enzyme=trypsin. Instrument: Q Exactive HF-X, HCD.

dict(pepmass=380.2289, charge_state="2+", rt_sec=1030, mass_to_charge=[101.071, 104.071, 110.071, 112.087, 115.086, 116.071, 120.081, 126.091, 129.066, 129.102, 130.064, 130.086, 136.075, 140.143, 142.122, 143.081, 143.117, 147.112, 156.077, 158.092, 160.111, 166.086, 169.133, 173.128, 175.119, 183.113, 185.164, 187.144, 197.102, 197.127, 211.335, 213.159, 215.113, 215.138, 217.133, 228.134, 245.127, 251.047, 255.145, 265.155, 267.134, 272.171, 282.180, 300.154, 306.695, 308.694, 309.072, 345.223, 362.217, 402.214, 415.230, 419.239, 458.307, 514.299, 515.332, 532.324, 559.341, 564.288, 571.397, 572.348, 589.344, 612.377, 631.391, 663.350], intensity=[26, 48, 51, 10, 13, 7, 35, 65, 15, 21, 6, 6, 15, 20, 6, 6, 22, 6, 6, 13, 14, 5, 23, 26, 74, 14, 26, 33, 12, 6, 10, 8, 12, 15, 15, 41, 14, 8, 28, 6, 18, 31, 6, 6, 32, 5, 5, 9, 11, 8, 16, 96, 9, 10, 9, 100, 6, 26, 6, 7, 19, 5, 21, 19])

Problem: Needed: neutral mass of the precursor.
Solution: 758.443 Da [(m/z − 1.00728) × 2].

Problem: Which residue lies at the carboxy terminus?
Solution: That is arginine (R).

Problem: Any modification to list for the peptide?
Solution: No reportable modification.

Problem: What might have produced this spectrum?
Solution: GAVLFPR - near certain, 98%

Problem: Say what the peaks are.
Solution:
101.071	a2
112.087	R-NH3 immonium
120.081	F immonium
129.066	b2
158.092	y1-NH3
175.119	y1
228.134	b3
255.145	y2-NH3
272.171	y2
402.214	y3-NH3
419.239	y3
532.324	y4
631.391	y5

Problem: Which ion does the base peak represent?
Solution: It is y4 at m/z 532.324: the last 4 residues (LFPR), charge 1+.

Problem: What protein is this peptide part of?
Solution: Methionine--tRNA ligase (metG, Q9F2I9), residues 525 to 531.